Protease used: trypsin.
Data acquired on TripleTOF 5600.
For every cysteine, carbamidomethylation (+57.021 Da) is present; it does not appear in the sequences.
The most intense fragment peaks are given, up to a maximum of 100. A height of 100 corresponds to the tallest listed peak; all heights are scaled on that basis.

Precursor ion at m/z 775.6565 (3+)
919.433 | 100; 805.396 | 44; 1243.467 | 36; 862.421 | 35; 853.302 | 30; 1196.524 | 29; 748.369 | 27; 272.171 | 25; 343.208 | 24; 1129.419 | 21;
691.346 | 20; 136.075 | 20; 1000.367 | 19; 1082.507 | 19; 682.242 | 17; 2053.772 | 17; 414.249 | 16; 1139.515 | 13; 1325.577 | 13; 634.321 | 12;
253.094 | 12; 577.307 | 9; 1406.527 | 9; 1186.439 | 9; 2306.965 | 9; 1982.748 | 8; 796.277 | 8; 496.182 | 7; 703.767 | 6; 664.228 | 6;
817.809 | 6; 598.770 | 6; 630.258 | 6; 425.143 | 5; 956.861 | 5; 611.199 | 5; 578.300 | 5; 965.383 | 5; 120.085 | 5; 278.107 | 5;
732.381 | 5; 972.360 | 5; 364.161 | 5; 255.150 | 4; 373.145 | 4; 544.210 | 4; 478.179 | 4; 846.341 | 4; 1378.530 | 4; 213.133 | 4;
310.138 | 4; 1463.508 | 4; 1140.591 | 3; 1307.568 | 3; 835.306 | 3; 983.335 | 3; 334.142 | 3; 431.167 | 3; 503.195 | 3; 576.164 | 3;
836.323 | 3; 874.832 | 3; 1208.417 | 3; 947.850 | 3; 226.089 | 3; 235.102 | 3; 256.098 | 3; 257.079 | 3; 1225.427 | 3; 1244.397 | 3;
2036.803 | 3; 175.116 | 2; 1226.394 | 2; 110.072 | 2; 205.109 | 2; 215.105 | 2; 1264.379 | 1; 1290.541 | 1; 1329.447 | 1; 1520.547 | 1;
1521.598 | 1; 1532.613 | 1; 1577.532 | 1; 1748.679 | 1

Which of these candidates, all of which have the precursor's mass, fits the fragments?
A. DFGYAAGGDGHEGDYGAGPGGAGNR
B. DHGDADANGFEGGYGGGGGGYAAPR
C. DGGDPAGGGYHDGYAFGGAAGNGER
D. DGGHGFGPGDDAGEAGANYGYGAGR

B: DHGDADANGFEGGYGGGGGGYAAPR. The number of matched b and y ions is 2 for A, 35 for B, 1 for C and 1 for D.

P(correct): 99%
Assignments: 110.072 is imm(H); 136.075 is imm(Y); 175.116 is y1; 253.094 is b2; 255.150 is y2-NH3; 272.171 is y2; 343.208 is y3; 414.249 is y4; 425.143 is b4; 496.182 is b5; 577.307 is y5; 598.770 is y14++; 611.199 is b6; 634.321 is y6; 664.228 is b7-H2O; 682.242 is b7; 691.346 is y7; 703.767 is b14++; 748.369 is y8; 796.277 is b8; 805.396 is y9; 817.809 is b18++; 835.306 is b9-H2O; 853.302 is b9; 862.421 is y10; 874.832 is b20++; 919.433 is y11; 947.850 is b21-NH3++; 983.335 is b10-NH3; 1000.367 is b10; 1082.507 is y12; 1129.419 is b11; 1139.515 is y13; 1186.439 is b12; 1196.524 is y14; 1225.427 is b13-H2O; 1243.467 is b13; 1307.568 is y15-H2O; 1325.577 is y15; 1378.530 is a14; 1406.527 is b14; 1520.547 is b16; 1748.679 is b20; 1982.748 is b22; 2036.803 is b23-NH3; 2053.772 is b23